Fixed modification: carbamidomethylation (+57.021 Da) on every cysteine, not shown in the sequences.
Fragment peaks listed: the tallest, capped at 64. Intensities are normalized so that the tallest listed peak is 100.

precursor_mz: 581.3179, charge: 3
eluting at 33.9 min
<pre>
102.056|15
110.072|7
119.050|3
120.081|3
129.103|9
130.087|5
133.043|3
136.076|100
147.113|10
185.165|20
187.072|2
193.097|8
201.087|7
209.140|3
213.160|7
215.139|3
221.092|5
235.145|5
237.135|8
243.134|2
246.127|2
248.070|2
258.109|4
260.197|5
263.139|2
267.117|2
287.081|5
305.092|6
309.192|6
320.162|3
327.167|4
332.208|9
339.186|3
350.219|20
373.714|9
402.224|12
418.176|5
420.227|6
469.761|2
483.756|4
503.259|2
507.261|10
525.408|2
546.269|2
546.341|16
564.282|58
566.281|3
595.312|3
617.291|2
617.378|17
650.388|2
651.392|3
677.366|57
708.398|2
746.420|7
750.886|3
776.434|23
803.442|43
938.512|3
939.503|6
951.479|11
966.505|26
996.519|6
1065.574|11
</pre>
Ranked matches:
- HVIPVAEGYVIGSCIK (confidence 99%)
Calculated mass: 1740.9233 Da; Explained intensity: 92%; Bonds covered: 13 of 15; Precursor neutral mass: 1740.932 Da
Identified fragments:
mz,ion
102.056,E immonium
110.072,H immonium
129.103,y_1-H2O
130.087,y_1-NH3
133.043,C(cam) immonium
136.076,Y immonium
147.113,y_1
185.165,internal VI-CO
187.072,internal EG
193.097,internal GY-CO
201.087,internal AE
209.140,a_2
213.160,internal VI
221.092,internal GY
235.145,internal YV-CO
237.135,b_2
248.070,internal SC
258.109,internal AEG
260.197,y_2
263.139,internal YV
287.081,internal GSC-H2O
305.092,internal GSC
309.192,b_6²⁺
320.162,internal GYV
332.208,b_3-H2O
339.186,y_6²⁺
350.219,b_3
373.714,b_7²⁺
402.224,b_8²⁺
418.176,internal IGSC
420.227,y_3
483.756,b_9²⁺
507.261,y_4
546.269,y_5-H2O
546.341,b_5
564.282,y_5
617.291,internal PVAEGY
617.378,b_6
677.366,y_6
746.420,b_7
776.434,y_7
803.442,b_8
938.512,a_9
939.503,y_8
966.505,b_9
996.519,y_9
1065.574,b_10

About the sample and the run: Taxon: Homo sapiens. Sample details: strain: HUVEC; material: endothelial cell lysate immunoprecipitate; treatment: untreated; time: 0 min; method: nanoLC-MS/MS Q Exactive, label-free DDA. How were the ions fragmented? By HCD.